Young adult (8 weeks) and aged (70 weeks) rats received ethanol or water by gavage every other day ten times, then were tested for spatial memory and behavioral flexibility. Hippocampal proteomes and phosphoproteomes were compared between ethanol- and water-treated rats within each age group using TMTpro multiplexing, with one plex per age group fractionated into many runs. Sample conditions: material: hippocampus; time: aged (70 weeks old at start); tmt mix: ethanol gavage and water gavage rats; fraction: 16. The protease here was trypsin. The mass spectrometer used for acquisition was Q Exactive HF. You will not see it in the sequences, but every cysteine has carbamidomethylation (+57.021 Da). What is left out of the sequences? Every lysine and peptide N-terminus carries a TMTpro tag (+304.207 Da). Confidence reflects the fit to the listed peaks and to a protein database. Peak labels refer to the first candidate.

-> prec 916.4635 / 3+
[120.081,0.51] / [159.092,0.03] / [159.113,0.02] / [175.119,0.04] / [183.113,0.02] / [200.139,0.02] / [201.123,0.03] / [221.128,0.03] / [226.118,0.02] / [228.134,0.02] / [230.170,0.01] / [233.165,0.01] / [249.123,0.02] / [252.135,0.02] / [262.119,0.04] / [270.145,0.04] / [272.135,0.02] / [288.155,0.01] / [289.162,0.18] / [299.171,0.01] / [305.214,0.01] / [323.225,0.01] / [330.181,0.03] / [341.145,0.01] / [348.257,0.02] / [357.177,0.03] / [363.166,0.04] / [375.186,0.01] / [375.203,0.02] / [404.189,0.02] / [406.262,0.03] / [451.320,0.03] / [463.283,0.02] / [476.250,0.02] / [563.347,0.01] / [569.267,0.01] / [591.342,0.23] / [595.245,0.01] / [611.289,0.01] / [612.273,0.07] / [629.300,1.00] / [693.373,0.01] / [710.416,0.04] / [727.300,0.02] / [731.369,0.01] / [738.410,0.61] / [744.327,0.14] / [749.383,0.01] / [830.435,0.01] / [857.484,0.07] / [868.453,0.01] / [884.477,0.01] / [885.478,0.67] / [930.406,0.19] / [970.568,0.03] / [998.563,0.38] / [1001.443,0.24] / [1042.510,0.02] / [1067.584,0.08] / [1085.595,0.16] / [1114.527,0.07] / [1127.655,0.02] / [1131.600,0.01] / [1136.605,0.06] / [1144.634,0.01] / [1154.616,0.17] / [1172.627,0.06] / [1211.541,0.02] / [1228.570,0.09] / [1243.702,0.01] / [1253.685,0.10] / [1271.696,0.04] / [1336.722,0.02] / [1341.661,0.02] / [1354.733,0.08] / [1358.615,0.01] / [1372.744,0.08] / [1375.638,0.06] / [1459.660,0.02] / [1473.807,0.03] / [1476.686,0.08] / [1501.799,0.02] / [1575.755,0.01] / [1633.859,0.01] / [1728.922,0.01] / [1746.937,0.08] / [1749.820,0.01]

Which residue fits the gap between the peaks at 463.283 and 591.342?
Between the peaks lies a gap of 128.059, matching glutamine (Q), for which the residue mass is 128.059.

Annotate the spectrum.
175.119 is y1 | 289.162 is y2 | 404.189 is y3 | 629.300 is y5 | 744.327 is y6 | 930.406 is y7 | 1001.443 is y8 | 1114.527 is y9 | 1228.570 is y10 | 1375.638 is y11 | 1476.686 is y12 | 1575.755 is y13 | 1749.820 is y15 | 406.262 is b1 | 463.283 is b2 | 591.342 is b3 | 738.410 is b4 | 885.478 is b5 | 998.563 is b6 | 1085.595 is b7 | 1172.627 is b8 | 1271.696 is b9 | 1372.744 is b10 | 1633.859 is b12 | 1746.937 is b13 | 272.135 is y2-17 | 611.289 is y5-18 | 612.273 is y5-17 | 727.300 is y6-17 | 1211.541 is y10-17 | 1358.615 is y11-17 | 1459.660 is y12-17 | 868.453 is b5-17 | 1067.584 is b7-18 | 1154.616 is b8-18 | 1253.685 is b9-18 | 1354.733 is b10-18 | 1501.799 is b11-18 | 1728.922 is b13-18 | 563.347 is a3 | 710.416 is a4 | 857.484 is a5 | 970.568 is a6 | 1144.634 is a8 | 1243.702 is a9 | 183.113 is int. LS-18 | 200.139 is int. NL-28 | 201.123 is int. LS | 221.128 is int. TF-28 | 226.118 is int. PQ | 228.134 is int. NL | 249.123 is int. TF | 262.119 is int. FN | 270.145 is int. LSS-18 | 288.155 is int. LSS | 299.171 is int. NLA | 341.145 is int. DPQ | 363.166 is int. TFN | 375.186 is int. SSVT | 375.203 is int. FNL | 476.250 is int. TFNL | 120.081 is immonium F | 159.092 is immonium W | 305.214 is intact tag

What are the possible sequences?
TGQFFLSSVTFNLAWDPQDNR (prob. 99%)

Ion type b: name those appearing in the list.
b1, b2, b3, b4, b5, b6, b7, b8, b9, b10, b12 and b13.

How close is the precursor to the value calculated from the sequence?
From the calculated m/z, 916.4631, an error of +0.4 ppm follows.